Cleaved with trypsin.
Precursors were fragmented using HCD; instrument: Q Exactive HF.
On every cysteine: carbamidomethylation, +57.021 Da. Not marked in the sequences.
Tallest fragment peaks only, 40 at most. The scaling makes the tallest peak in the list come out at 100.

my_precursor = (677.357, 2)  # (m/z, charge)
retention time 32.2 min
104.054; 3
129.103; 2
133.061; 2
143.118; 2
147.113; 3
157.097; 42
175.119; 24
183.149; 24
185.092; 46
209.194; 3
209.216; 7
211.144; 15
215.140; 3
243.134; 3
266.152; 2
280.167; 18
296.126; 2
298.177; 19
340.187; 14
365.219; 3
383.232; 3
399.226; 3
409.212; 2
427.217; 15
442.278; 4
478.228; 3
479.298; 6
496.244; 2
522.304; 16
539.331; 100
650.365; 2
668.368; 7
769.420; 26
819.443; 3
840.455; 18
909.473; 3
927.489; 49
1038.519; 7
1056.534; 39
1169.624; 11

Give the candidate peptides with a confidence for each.
1. SPIESATEPPAVR | 99%

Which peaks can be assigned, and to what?
a2 at 157.097, y1 at 175.119, int. PI-CO at 183.149, b2 at 185.092, int. PI at 211.144, int. IE-CO at 215.140, int. IE at 243.134, int. PPA at 266.152, b3-H2O at 280.167, b3 at 298.177, int. PIE at 340.187, int. PPAV at 365.219, a4 at 399.226, b4-H2O at 409.212, b4 at 427.217, y4 at 442.278, b5-H2O at 496.244, y5-NH3 at 522.304, y5 at 539.331, y6-H2O at 650.365, y6 at 668.368, y7 at 769.420, y8 at 840.455, y9-H2O at 909.473, y9 at 927.489, y10-H2O at 1038.519, y10 at 1056.534, y11 at 1169.624

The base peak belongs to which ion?
m/z 539.331 is assigned as y5, that is, the last 5 residues (PPAVR), charge 1+.

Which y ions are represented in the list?
y1, y4, y5, y6, y7, y8, y9, y10 and y11.

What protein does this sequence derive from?
SEC24 homolog C, COPII coat complex component (SEC24C, A0ABI7ZV11), residues 982 to 994.

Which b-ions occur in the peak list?
b2, b3 and b4.